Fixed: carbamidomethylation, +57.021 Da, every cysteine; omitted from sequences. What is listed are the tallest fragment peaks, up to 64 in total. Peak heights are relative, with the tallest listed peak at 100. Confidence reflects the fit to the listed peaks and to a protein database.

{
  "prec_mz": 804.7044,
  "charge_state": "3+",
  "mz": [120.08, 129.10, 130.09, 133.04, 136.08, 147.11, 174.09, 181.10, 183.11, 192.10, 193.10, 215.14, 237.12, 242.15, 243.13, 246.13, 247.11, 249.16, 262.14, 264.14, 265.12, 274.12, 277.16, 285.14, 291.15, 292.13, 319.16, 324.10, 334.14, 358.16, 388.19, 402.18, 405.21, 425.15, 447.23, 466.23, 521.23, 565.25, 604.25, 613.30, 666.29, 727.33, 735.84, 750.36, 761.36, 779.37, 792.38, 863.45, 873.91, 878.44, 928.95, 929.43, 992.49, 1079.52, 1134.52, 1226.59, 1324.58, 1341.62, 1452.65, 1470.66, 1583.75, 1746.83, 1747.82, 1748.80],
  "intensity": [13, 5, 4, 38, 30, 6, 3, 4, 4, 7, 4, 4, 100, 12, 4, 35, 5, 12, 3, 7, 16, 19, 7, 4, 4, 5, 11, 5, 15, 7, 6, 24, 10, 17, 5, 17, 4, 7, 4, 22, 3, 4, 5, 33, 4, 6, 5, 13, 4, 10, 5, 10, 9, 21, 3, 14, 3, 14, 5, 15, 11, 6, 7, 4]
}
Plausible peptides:
1) TYCLQYLEDFSEIHFFGDK (0.99)
PTMs: only the fixed ones | Molecular formula: C112H154N24O34S | Calculated mass: 2411.0780 Da | Matched intensity: 88% | Cleavages seen: 16 of 18 | Neutral mass: 2411.091 Da | Residues whose order the peaks leave open: T1-Y2, L4-Q5
Annotation:
120.08 imm(F)
129.10 y1-H2O
130.09 y1-NH3
133.04 imm(C(cam))
136.08 imm(Y)
147.11 y1
215.14 internal-LE-CO
237.12 a2
242.15 internal-LQ
243.13 internal-LE
246.13 internal-CL-CO
247.11 b2-H2O
249.16 internal-YL-CO
262.14 y2
264.14 internal-QY-CO
265.12 b2
274.12 internal-CL
277.16 internal-YL
285.14 internal-HF
292.13 internal-QY
319.16 y3
324.10 internal-YC
358.16 internal-LED
402.18 internal-CLQ
405.21 internal-LQY
425.15 b3
466.23 y4
521.23 internal-YLED
565.25 internal-YCLQ
613.30 y5
666.29 b5
727.33 y12-NH3++
735.84 y12++
750.36 y6
792.38 y13++
863.45 y7
873.91 y14++
929.43 y15-NH3++
992.49 y8
1079.52 y9
1226.59 y10
1324.58 y11-NH3
1341.62 y11
1452.65 y12-H2O
1470.66 y12
1583.75 y13
1746.83 y14
1747.82 y14 isotope

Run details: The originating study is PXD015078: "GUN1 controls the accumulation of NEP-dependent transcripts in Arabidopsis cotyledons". Taxonomy: Arabidopsis thaliana. Soluble proteins from ground 6 DAS seedlings in HEPES buffer, short SDS-PAGE, in-gel trypsin digestion; nanoLC on a 40 cm C18 column, 60 min gradient, Q Exactive HF DDA (top 30). Experimental condition: strain: Col-0; genotype: wild type; material: seedlings (cotyledons); treatment: lincomycin; time: 6 days after sowing; extract: soluble protein fraction. The enzyme used for digestion was trypsin.